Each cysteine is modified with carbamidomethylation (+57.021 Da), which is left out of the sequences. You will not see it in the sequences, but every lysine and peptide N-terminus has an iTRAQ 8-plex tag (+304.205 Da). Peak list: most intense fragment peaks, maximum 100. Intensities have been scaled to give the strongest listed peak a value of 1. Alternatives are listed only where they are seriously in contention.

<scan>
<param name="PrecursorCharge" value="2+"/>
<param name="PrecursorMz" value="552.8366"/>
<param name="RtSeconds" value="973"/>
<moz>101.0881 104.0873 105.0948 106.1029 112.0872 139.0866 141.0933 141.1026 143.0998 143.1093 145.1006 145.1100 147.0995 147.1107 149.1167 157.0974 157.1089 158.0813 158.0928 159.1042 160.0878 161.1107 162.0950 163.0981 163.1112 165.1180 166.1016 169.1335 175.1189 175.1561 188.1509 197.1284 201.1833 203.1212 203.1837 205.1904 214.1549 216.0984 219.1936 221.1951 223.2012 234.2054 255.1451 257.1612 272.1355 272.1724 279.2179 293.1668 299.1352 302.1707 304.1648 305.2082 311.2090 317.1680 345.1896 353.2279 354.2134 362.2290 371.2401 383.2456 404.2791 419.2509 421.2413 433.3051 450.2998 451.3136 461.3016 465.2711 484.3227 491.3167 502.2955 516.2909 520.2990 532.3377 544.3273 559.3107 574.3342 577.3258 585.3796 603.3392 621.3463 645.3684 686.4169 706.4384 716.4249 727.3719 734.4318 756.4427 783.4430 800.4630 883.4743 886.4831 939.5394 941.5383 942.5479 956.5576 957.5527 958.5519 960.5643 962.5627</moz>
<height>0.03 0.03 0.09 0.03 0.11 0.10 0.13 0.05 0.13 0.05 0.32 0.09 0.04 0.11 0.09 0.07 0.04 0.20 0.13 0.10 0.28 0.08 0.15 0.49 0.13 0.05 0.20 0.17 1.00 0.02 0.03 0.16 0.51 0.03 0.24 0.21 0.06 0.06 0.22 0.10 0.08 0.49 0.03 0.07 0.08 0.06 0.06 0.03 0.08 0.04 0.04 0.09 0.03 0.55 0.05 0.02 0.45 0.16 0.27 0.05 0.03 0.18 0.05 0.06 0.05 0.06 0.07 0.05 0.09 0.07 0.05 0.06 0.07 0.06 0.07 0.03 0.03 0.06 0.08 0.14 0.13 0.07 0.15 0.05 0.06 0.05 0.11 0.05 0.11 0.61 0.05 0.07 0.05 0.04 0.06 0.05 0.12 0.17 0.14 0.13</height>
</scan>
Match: NTTIPVR
Confidence in the match: good, 90%
Could also be: none in contention
Mods: only the fixed ones
Chemical formula: C41[13C]7H85N14[15N]O14
Calculated mass: 1103.6606 Da
Precursor error: -1.7 ppm
Precursor neutral mass: 1103.659 Da
Fragment matches:
mz,ion
112.09,imm. R-NH3
157.11,y(1)-H2O
158.09,y(1)-NH3
175.12,y(1)
257.16,y(2)-NH3
353.23,y(3)-H2O
354.21,y(3)-NH3
371.24,y(3)
419.25,b(1)
484.32,y(4)
502.30,b(2)-H2O
520.30,b(2)
544.33,p-NH3++
585.38,y(5)
603.34,b(3)-H2O
621.35,b(3)
686.42,y(6)
706.44,a(4)
716.42,b(4)-H2O
734.43,b(4)

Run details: The sample was prepared from Microcystis aeruginosa. Experimental condition: strain: FACHB-905; material: cells; medium: BG-11 with varied phosphorus; time: 7 days; mixed conditions: phosphorus 5.4 mg/L (2 replicates), 0.054 mg/L (3 replicates), 0 mg/L (3 replicates); fraction: SCX fraction 6. Protease for the digest: trypsin. Run on Q Exactive HF, fragmented with HCD.